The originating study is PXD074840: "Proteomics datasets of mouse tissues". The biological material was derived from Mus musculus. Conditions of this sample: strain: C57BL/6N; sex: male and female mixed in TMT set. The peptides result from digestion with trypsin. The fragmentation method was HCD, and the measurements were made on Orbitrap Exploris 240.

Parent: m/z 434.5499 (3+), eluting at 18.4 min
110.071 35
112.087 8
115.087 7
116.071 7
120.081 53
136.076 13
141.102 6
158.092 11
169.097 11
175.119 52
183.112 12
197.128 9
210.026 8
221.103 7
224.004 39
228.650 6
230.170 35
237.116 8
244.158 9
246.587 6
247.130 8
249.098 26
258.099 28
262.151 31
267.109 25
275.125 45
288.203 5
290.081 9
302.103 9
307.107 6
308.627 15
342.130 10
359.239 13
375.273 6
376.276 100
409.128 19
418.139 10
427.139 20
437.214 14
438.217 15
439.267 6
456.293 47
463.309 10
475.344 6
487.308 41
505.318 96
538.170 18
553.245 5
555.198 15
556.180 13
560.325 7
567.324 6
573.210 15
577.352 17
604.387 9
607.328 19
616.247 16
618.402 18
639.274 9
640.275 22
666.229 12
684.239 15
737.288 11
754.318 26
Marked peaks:
376.276	y1
505.318	y2
618.402	y3
267.109	b2
427.139	b3
556.180	b4
684.239	b5
487.308	y2-H2O
244.158	y2-H2O(2+)
249.098	b2-H2O
409.128	b3-H2O
538.170	b4-H2O
666.229	b5-H2O
418.139	internal C[Carbamidomethyl]EQ
555.198	internal HC[Carbamidomethyl]EQ
110.071	immonium H
230.170	tag ion
What it could be:
1. EHC[Carbamidomethyl]EQLEK[TMT6plex]	99%
Modifications: carbamidomethylation on C3 and a TMT 6/10/11-plex tag on K8
Intensity explained: 42%
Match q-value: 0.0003
Measured neutral mass: 1300.628 Da